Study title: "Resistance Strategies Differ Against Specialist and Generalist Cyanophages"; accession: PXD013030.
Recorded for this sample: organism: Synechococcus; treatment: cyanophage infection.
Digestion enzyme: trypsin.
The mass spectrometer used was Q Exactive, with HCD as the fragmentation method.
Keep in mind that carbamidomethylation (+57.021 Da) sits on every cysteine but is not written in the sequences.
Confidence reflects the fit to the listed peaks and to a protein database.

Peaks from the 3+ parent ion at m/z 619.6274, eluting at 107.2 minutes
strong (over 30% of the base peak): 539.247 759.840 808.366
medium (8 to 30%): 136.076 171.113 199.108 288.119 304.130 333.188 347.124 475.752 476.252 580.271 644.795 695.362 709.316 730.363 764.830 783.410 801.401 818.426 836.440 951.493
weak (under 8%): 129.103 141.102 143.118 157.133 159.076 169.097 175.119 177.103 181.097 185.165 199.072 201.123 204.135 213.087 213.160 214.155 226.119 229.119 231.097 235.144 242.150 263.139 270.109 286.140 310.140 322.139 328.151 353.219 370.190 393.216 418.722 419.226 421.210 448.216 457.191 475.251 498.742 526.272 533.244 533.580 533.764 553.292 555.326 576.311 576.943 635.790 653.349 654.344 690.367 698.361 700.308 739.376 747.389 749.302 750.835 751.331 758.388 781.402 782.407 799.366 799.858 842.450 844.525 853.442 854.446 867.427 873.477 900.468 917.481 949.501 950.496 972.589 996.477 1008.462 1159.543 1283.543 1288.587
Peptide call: AGIPTEEYEQYKDGTR
Probability: 99%
Modifications: none
Theoretical neutral mass: 1855.8588 Da
Error: +0.8 ppm
Matched intensity: 53%
Bond coverage: 13 of 15
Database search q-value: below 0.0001
Fragment ions:
136.076  imm(Y)
175.119  y1
214.155  a3
242.150  b3
310.140  int. PTE-H2O
328.151  int. PTE
333.188  y3
370.190  y6^2
448.216  y4
457.191  int. PTEE
498.742  y8^2
539.247  y13^3
576.311  y5
576.943  y14^3
580.271  y9^2
635.790  y10-H2O^2
644.795  y10^2
700.308  y11-H2O^2
709.316  y11^2
739.376  y6
749.302  int. PTEEYE
750.835  y12-H2O^2
751.331  y12-NH3^2
759.840  y12^2
799.366  y13-H2O^2
799.858  y13-NH3^2
808.366  y13^2
867.427  y7
996.477  y8
1159.543  y9
1288.587  y10